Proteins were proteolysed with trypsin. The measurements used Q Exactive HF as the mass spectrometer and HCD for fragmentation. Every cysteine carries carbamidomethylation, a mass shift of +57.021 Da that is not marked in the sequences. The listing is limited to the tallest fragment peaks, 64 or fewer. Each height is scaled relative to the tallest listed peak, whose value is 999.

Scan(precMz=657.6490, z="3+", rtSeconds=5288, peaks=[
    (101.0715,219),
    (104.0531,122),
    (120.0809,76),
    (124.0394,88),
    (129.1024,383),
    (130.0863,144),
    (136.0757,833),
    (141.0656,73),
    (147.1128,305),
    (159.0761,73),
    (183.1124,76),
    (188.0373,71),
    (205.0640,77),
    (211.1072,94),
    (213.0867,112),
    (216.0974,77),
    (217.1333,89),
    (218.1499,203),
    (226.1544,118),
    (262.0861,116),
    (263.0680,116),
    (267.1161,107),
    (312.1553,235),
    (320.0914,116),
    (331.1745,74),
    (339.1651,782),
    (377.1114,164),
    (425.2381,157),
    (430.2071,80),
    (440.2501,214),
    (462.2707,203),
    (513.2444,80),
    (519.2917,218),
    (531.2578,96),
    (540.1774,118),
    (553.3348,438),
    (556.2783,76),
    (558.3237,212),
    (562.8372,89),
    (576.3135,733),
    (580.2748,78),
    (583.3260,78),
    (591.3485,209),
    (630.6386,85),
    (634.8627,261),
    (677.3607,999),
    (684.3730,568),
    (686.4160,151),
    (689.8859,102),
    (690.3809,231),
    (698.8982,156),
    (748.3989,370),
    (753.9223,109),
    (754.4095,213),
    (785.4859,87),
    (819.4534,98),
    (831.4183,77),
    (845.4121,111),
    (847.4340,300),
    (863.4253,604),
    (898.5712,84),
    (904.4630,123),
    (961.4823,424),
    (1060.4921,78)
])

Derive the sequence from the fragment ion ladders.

The precursor at m/z 657.6490, charge 3+, has a neutral mass of 1969.925 Da.

The y ladder begins at 19.018 (water plus a proton) and is read from the C-terminus:
y1 147.1128: +128.0950 = K
y2 218.1499: +71.0371 = A
y4 462.2707: +244.1208 = possibly F + P, or L/I + M (order not shown)
y5 519.2917: +57.0210 = G
y6 576.3135: +57.0218 = G
y7 677.3607: +101.0472 = T
y8 748.3989: +71.0382 = A
y9 863.4253: +115.0264 = D
From: last y ion; to: whole peptide (MH+); difference: 1107.51 = a gap (residues unknown)

Take a proton (1.007) as the start and read the b series from the N-terminus:
b2 226.1544: +225.1471 = possibly K + P (order not shown)
b4 440.2501: +214.0957 = possibly D + V (order not shown)
b5 553.3348: +113.0847 = L/I
b6 684.3730: +131.0382 = M
b7 847.4340: +163.0610 = Y
b8 904.4630: +57.0290 = G
b9 961.4823: +57.0193 = G

The complement of y 863.4253 lies 147.03 from b 961.4823: M(+15.99)

Partial sequence: (225.1471 Da)(214.0957 Da)LMYGGM(ox)DATGG(244.1208 Da)AK. L is written for L/I.

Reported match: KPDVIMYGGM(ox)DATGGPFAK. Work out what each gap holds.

225.1471 = KP (calculated 225.148)
214.0957 = DV (calculated 214.095)
244.1208 = PF (calculated 244.121)
Its calculated mass is 1969.928 Da, and the precursor gives 1969.925.

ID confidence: very strong
Interpreted peaks: M immonium (104.0531), F immonium (120.0809), y1-H2O (129.1024), y1-NH3 (130.0863), Y immonium (136.0757), int TG-H2O (141.0656), y1 (147.1128), int TG (159.0761), y3++ (183.1124), int GM(ox) (205.0640), int PD (213.0867), int TGG (216.0974), y2 (218.1499), b2 (226.1544), int GGM(ox) (262.0861), int M(ox)D (263.0680), int PDV (312.1553), int GM(ox)D (320.0914), int GGM(ox)D (377.1114), int PDVI (425.2381), b4 (440.2501), y4 (462.2707), y5 (519.2917), b5 (553.3348), int PDVIM (556.2783), y6 (576.3135), y7 (677.3607), b6 (684.3730), y8 (748.3989), y9-H2O (845.4121), b7 (847.4340), y9 (863.4253), b8 (904.4630), b9 (961.4823)